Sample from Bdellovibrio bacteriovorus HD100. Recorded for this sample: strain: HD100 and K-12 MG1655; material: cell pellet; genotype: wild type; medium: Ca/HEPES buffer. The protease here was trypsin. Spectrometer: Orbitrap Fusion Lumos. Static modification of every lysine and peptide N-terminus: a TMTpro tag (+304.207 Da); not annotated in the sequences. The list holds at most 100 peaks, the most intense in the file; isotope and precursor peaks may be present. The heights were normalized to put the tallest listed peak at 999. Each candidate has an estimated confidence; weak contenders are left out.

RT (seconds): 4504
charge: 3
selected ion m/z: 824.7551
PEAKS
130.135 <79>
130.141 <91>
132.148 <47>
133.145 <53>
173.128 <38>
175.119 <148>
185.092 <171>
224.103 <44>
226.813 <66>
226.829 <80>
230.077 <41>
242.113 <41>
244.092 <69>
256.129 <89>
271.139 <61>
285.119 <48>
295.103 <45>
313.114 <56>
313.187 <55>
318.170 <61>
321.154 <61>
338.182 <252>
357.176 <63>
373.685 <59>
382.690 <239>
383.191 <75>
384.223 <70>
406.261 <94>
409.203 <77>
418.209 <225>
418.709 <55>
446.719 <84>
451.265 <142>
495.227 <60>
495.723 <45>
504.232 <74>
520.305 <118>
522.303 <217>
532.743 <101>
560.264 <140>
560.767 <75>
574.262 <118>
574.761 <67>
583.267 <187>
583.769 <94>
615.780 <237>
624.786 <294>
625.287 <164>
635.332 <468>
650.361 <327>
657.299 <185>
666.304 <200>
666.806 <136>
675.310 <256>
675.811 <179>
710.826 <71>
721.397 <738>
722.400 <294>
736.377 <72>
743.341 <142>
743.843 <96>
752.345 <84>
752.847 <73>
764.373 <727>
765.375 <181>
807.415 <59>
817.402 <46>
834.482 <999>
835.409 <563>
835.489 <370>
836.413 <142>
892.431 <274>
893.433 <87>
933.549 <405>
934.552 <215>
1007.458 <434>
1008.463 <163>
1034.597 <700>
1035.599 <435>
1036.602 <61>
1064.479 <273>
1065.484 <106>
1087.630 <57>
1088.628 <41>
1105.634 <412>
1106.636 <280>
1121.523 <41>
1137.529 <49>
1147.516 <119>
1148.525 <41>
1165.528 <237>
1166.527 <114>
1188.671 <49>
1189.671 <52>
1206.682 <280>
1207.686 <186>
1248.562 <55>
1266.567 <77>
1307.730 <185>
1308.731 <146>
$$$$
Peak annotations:
* 175.119 = y1
* 338.182 = y2
* 451.265 = y3
* 522.303 = y4
* 650.361 = y5
* 721.397 = y6
* 834.482 = y7
* 933.549 = y8
* 1034.597 = y9
* 1105.634 = y10
* 1206.682 = y11
* 1307.730 = y12
* 406.261 = b1
* 520.305 = b2
* 635.332 = b3
* 764.373 = b4
* 835.409 = b5
* 892.431 = b6
* 1007.458 = b7
* 1064.479 = b8
* 1165.528 = b9
* 1266.567 = b10
* 321.154 = y2-NH3
* 1087.630 = y10-H2O
* 1188.671 = y11-H2O
* 817.402 = b5-H2O
* 1147.516 = b9-H2O
* 1248.562 = b10-H2O
* 736.377 = a4
* 807.415 = a5
* 1137.529 = a9
* 230.077 = int(ND)
* 244.092 = int(AGD)
* 271.139 = int(AQA)
* 313.187 = int(LAQ)
* 384.223 = int(LAQA)
* 130.135 = reporter
* 130.141 = reporter
* 132.148 = reporter
* 133.145 = reporter
* 722.400 = y6 M+1
* 765.375 = b4 M+1
* 835.489 = y7 M+1
* 836.413 = b5 M+1
* 893.433 = b6 M+1
* 934.552 = y8 M+1
* 1008.463 = b7 M+1
* 1035.599 = y9 M+1
* 1036.602 = y9 M+2
* 1065.484 = b8 M+1
* 1088.628 = y10-H2O M+1
* 1106.636 = y10 M+1
* 1148.525 = b9-H2O M+1
* 1166.527 = b9 M+1
* 1189.671 = y11-H2O M+1
* 1207.686 = y11 M+1
* 1308.731 = y12 M+1
Top candidate: TNDEAGDGTTTATVLAQAIYR, probability 99%
Modifications: only the fixed ones; Precursor mass error: -1.2 ppm; Bonds covered: 20 of 20; Protein: Chaperonin GroEL (groEL, Q6MRI1); Organism: Bdellovibrio bacteriovorus; Observed mass: 2471.243 Da